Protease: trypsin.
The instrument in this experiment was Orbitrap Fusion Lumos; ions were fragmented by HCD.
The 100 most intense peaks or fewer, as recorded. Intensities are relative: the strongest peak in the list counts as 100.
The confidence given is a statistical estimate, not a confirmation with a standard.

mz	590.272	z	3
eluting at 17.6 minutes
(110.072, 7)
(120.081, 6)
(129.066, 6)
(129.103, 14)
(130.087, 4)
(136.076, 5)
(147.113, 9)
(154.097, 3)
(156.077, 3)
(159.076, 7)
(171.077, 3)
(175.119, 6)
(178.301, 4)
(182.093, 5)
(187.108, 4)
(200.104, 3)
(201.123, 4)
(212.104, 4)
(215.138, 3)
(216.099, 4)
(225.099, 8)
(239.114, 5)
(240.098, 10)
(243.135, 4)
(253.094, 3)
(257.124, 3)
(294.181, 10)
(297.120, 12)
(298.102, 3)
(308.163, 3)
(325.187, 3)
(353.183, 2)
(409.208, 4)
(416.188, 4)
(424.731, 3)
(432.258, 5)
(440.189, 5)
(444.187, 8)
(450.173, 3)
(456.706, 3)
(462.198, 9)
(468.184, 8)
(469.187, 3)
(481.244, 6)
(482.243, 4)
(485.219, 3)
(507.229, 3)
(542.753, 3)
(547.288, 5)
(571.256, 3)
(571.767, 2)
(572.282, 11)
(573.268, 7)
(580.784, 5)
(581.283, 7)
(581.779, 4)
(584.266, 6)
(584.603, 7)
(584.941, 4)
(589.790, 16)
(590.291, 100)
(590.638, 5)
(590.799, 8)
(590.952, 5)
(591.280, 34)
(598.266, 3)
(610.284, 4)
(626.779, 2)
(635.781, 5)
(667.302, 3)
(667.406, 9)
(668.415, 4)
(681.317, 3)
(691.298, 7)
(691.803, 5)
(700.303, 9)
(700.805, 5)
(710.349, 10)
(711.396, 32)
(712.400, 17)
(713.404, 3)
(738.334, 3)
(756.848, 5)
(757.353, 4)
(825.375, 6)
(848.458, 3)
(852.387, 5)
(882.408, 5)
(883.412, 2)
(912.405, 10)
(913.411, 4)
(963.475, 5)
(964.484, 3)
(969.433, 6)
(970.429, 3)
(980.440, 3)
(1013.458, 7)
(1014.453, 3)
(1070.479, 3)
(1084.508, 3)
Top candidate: QQIEE(+57.02)ATSDYDREK
Confidence: 45%
Next best: QQIEEATSD(+57.02)YDREK (25%)
These differ only in where the modification sits.
Peak identities under the best match: y1-H2O+ 129.103, y1-NH3+ 130.087, imm Y 136.076, y1+ 147.113, b2-H2O+ 239.114, b2-NH3+ 240.098, b2+ 257.124, b3-NH3+ 353.183, y3+ 432.258, y7++ 456.706, b4-H2O+ 481.244, b4-H2O+ iso1 482.243, y8++ 507.229, y9++ 542.753, y4+ 547.288, parent-H2O+++ 584.266, parent-H2O+++ iso1 584.603, parent-H2O+++ iso2 584.941, y10-H2O++ 626.779, y10++ 635.781, b5-H2O+ 667.302, y11-H2O++ 691.298, y11-H2O++ iso1 691.803, y11++ 700.303, y11++ iso1 700.805, y5+ 710.349, b6-H2O+ 738.334, y12++ 756.848, y12++ iso1 757.353, y6+ 825.375, y7+ 912.405, y7+ iso1 913.411, y8+ 1013.458, y8+ iso1 1014.453